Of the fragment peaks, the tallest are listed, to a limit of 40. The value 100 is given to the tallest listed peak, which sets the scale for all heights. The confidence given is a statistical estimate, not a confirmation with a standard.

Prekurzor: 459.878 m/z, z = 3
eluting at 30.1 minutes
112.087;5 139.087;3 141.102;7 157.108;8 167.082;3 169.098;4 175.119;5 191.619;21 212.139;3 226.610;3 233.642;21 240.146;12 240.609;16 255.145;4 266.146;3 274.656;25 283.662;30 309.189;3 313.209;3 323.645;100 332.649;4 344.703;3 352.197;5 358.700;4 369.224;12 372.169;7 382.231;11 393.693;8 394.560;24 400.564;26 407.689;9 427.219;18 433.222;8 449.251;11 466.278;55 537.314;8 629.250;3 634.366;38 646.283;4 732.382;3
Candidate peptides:
  RRS[+79.9663]PS[+79.9663]PAPPPR (almost certain)
Molecular formula: C52H90N20O20P2 | Source protein: Serine/arginine repetitive matrix protein 1 (SRRM1, Q8IYB3) | Protein positions: 558-568 | Organism: Homo sapiens | Observed mass: 1376.612 Da | Residues whose order the peaks leave open: P4-S5
Ion assignments: 112.09 imm(R-NH3); 141.10 int(PA-CO); 157.11 b2++; 169.10 int(PA); 175.12 y1; 191.62 b3-H3PO4++; 233.64 y4++; 240.15 b4-H3PO4++; 240.61 b3++; 255.15 y2-NH3; 313.21 b2; 323.65 b5-H3PO4++; 352.20 y3-NH3; 369.22 y3; 372.17 b6-H3PO4++; 382.23 b3-H3PO4; 407.69 b7-H3PO4++; 427.22 precursor-H3PO4+++; 449.25 y4-NH3; 466.28 y4; 537.31 y5; 634.37 y6; 646.28 b5-H3PO4

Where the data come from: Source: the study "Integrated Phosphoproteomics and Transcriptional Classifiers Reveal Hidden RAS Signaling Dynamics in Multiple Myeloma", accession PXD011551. Derived from Homo sapiens. Recorded for this sample: health: multiple myeloma; strain: AMO-1; extract: phosphopeptide enrichment (Fe3+-IMAC). Enzymatic digestion was performed using trypsin. The measurements used Q Exactive Plus as the mass spectrometer and HCD for fragmentation.